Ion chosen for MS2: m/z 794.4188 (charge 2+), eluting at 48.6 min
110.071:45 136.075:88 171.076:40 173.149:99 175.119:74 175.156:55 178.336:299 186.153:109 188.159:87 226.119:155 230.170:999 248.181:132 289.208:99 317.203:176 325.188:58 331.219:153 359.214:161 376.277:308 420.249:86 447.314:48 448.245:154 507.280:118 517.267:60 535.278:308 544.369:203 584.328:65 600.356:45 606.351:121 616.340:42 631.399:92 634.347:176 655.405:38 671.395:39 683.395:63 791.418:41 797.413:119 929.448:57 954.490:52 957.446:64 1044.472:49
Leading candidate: (tmt)-SMSVYC(cam)SPAK(tmt), probability 0.99
Mass error: +1.8 ppm
Explained intensity: 66%
Organism: Homo sapiens
Peak labels: 136.075 (Imm-Y), 230.170 (cleaved tag), 289.208 (a1), 317.203 (b1), 376.277 (y1), 420.249 (a2), 447.314 (y2), 448.245 (b2), 507.280 (a3), 517.267 (b3-18), 535.278 (b3), 544.369 (y3), 606.351 (a4), 616.340 (b4-18), 631.399 (y4), 634.347 (b4), 797.413 (b5), 929.448 (a6), 954.490 (y6), 957.446 (b6), 1044.472 (b7)

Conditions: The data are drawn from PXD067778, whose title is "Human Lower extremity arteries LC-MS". The sample was taken from Homo sapiens. Sample details: material: lower extremity artery. Digest: trypsin. The measurements used TripleTOF 5600 as the mass spectrometer and HCD for fragmentation.